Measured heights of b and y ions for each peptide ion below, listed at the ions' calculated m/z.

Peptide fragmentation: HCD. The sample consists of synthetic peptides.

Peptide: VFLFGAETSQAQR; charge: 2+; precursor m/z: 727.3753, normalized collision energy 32
[
[247.144, 1000] [b2]
[947.454, 764] [y9]
[1094.522, 574] [y10]
[360.228, 364] [b3]
[175.119, 322] [y1]
[819.396, 249] [y7]
[690.353, 214] [y6]
[1207.607, 137] [y11]
[502.273, 120] [y4]
[589.305, 98] [y5]
[374.215, 70] [y3]
[890.433, 69] [y8]
[547.765, 68] [y10²⁺]
[604.307, 56] [y11²⁺]
[410.201, 32] [y7²⁺]
[303.178, 24] [y2]
]

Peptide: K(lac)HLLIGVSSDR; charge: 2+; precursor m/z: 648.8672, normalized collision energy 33
[
[338.182, 1000] [b2]
[959.552, 906] [y9]
[846.468, 656] [y8]
[451.266, 498] [b3]
[620.300, 491] [y6]
[733.384, 406] [y7]
[175.119, 246] [y1]
[548.809, 244] [y10²⁺]
[564.350, 172] [b4]
[677.434, 88] [b5]
[1096.611, 75] [y10]
[464.210, 67] [y4]
[563.278, 40] [y5]
[504.298, 35] [b9²⁺]
[377.178, 22] [y3]
[833.524, 20] [b7]
[734.456, 15] [b6]
[1122.615, 13] [b10]
[290.146, 11] [y2]
]

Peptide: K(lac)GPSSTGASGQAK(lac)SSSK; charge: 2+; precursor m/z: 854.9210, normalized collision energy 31
[
[951.474, 1000] [y9]
[726.352, 896] [y15²⁺]
[1079.533, 817] [y11]
[258.145, 802] [b2]
[1180.580, 793] [y12]
[408.209, 579] [y4]
[1267.612, 558] [y13]
[147.113, 540] [y1]
[864.442, 372] [y8]
[234.145, 335] [y2]
[679.362, 267] [y6]
[1022.511, 263] [y10]
[608.325, 207] [y5]
[321.177, 203] [y3]
[630.309, 186] [b6]
[1301.633, 170] [b13]
[1508.719, 133] [y16]
[807.421, 117] [y7]
[754.863, 117] [y16²⁺]
[355.198, 109] [b3]
[529.262, 91] [b5]
[442.230, 83] [b4]
[540.270, 64] [y11²⁺]
[634.310, 62] [y13²⁺]
[902.421, 56] [b10]
[1101.517, 50] [b12]
[1354.645, 16] [y14]
]

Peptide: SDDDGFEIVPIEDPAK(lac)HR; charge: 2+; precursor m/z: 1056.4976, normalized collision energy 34
[
[680.384, 1000] [y5]
[1134.590, 670] [y9]
[175.119, 208] [y1]
[1233.659, 138] [y10]
[766.253, 117] [b7]
[795.411, 68] [y6]
[433.120, 52] [b4]
[879.337, 43] [b8]
[637.210, 43] [b6]
[490.142, 43] [b5]
[1346.743, 42] [y11]
[312.178, 42] [y2]
[924.453, 27] [y7]
[203.066, 26] [b2]
[318.093, 26] [b3]
]

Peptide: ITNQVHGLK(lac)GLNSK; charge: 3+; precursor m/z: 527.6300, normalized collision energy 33
[
[734.399, 1000] [y13²⁺]
[1025.574, 921] [y9]
[888.515, 844] [y8]
[683.875, 511] [y12²⁺]
[513.291, 438] [y9²⁺]
[518.293, 371] [y5]
[215.139, 334] [b2]
[234.145, 313] [y2]
[718.409, 282] [y6]
[348.188, 273] [y3]
[1124.642, 238] [y10]
[147.113, 174] [y1]
[562.825, 150] [y10²⁺]
[831.493, 110] [y7]
[1120.611, 102] [b10]
[750.389, 97] [b7]
[626.854, 72] [y11²⁺]
[461.272, 70] [y4]
[717.889, 32] [b13²⁺]
[1252.701, 26] [y11]
[457.241, 23] [b4]
[347.188, 16] [b6²⁺]
[359.708, 15] [y6²⁺]
[329.182, 13] [b3]
[560.809, 9] [b10²⁺]
]

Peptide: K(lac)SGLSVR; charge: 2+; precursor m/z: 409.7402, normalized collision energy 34
[
[618.357, 1000] [y6]
[531.325, 570] [y5]
[175.119, 249] [y1]
[361.219, 104] [y3]
[345.177, 83] [b3]
[474.303, 51] [y4]
[288.155, 50] [b2]
[274.187, 26] [y2]
[545.293, 3] [b5]
]

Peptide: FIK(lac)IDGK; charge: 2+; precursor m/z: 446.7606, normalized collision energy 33
[
[632.361, 1000] [y5]
[319.161, 739] [y3]
[204.134, 704] [y2]
[432.245, 419] [y4]
[745.445, 260] [y6]
[147.113, 186] [y1]
[461.276, 132] [b3]
[261.160, 81] [b2]
[373.226, 43] [y6²⁺]
[316.684, 27] [y5²⁺]
]

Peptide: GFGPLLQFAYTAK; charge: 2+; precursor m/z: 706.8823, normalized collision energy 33
[
[941.509, 1000] [y8]
[828.425, 991] [y7]
[700.366, 760] [y6]
[319.198, 406] [y3]
[553.298, 355] [y5]
[482.261, 325] [y4]
[1054.593, 319] [y9]
[147.113, 315] [y1]
[1151.646, 308] [y10]
[1208.667, 255] [y11]
[576.327, 232] [y10²⁺]
[205.097, 232] [b2]
[218.150, 194] [y2]
[262.119, 176] [b3]
[472.255, 109] [b5]
[585.340, 79] [b6]
]

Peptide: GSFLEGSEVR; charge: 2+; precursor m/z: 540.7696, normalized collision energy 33
[
[676.326, 1000] [y6]
[547.283, 755] [y5]
[789.410, 490] [y7]
[274.187, 173] [y2]
[292.129, 143] [b3]
[175.119, 119] [y1]
[936.479, 78] [y8]
[490.262, 66] [y4]
[403.230, 32] [y3]
[405.213, 29] [b4]
[145.061, 22] [b2]
[534.256, 5] [b5]
]

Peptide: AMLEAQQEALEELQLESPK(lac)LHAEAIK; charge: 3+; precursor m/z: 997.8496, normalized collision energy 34
[
[1078.625, 1000] [y9]
[203.085, 906] [b2]
[1165.658, 896] [y10]
[1294.700, 856] [y11]
[1407.784, 679] [y12]
[668.373, 564] [y6]
[316.169, 409] [b3]
[445.212, 307] [b4]
[781.457, 287] [y7]
[1648.927, 277] [y14]
[531.314, 276] [y5]
[1535.843, 275] [y13]
[147.113, 237] [y1]
[539.816, 202] [y9²⁺]
[460.277, 185] [y4]
[516.249, 179] [b5]
[1907.012, 140] [y16]
[331.234, 139] [y3]
[260.197, 130] [y2]
[644.307, 127] [b6]
[972.445, 127] [b9]
[583.332, 115] [y10²⁺]
[1777.969, 115] [y15]
[1046.070, 103] [y18²⁺]
[1343.615, 95] [b12]
[981.573, 76] [y8]
[901.408, 70] [b8]
[772.366, 66] [b7]
[1274.169, 61] [y22²⁺]
[1085.530, 60] [b10]
[1456.699, 58] [b13]
[704.396, 44] [y12²⁺]
[768.425, 42] [y13²⁺]
]

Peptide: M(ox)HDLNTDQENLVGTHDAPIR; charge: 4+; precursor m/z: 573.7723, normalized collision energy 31
[
[866.448, 1000] [y8]
[483.262, 983] [y9²⁺]
[433.728, 888] [y8²⁺]
[627.255, 686] [b5]
[456.293, 645] [y4]
[596.825, 526] [y11²⁺]
[354.693, 477] [y6²⁺]
[708.379, 455] [y6]
[400.129, 435] [b3]
[539.804, 430] [y10²⁺]
[513.213, 430] [b4]
[571.320, 404] [y5]
[285.102, 364] [b2]
[661.347, 346] [y12²⁺]
[175.119, 342] [y1]
[965.516, 338] [y9]
[385.256, 306] [y3]
[843.330, 268] [b7]
[422.169, 233] [b7²⁺]
[314.131, 216] [b5²⁺]
[364.655, 193] [b6²⁺]
[728.303, 171] [b6]
[725.376, 157] [y13²⁺]
[405.217, 156] [y7²⁺]
[809.426, 142] [y7]
[664.283, 119] [b11²⁺]
[522.262, 93] [y14³⁺]
[971.389, 77] [b8]
[257.110, 76] [b4²⁺]
[782.889, 74] [y14²⁺]
[550.719, 47] [b9²⁺]
[1078.600, 46] [y10]
[607.741, 44] [b10²⁺]
[1192.643, 36] [y11]
[288.203, 35] [y2]
[1100.431, 32] [b9]
[398.219, 20] [y11³⁺]
[1214.474, 19] [b10]
[360.205, 19] [y10³⁺]
[833.413, 19] [y15²⁺]
[193.132, 12] [y3²⁺]
[483.920, 12] [y13³⁺]
[890.435, 11] [y16²⁺]
[861.381, 5] [b15²⁺]
[200.568, 4] [b3²⁺]
[555.945, 3] [y15³⁺]
[1321.686, 3] [y12]
]

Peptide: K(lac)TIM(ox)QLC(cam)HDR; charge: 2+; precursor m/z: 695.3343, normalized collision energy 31
[
[175.119, 1000] [y1]
[302.171, 395] [b2]
[427.205, 213] [y3]
[290.146, 186] [y2]
[415.255, 120] [b3]
[608.278, 102] [b9²⁺]
[803.433, 57] [b6]
[690.349, 53] [b5]
[562.291, 32] [b4]
[1100.523, 16] [b8]
[1215.550, 11] [b9]
]

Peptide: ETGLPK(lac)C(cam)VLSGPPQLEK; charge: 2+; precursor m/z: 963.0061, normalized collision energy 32
[
[768.425, 1000] [y7]
[968.541, 887] [y9]
[855.457, 810] [y8]
[288.119, 781] [b3]
[711.404, 589] [y6]
[1067.609, 379] [y10]
[389.239, 233] [y3]
[614.351, 205] [y5]
[147.113, 194] [y1]
[231.098, 153] [b2]
[401.203, 150] [b4]
[276.155, 88] [y2]
[762.908, 84] [y13²⁺]
[698.372, 73] [b6]
[579.297, 59] [b10²⁺]
[847.961, 52] [y15²⁺]
[1157.587, 27] [b10]
[1214.609, 21] [b11]
[534.308, 21] [y10²⁺]
[517.298, 19] [y4]
[1070.555, 18] [b9]
]

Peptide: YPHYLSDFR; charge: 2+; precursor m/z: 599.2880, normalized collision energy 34
[
[322.187, 1000] [y2]
[800.394, 579] [y6]
[175.119, 490] [y1]
[637.330, 380] [y5]
[937.453, 306] [y7]
[469.230, 234] [y7²⁺]
[517.756, 111] [y8²⁺]
[524.246, 90] [y4]
[398.182, 90] [b3]
[261.123, 35] [b2]
]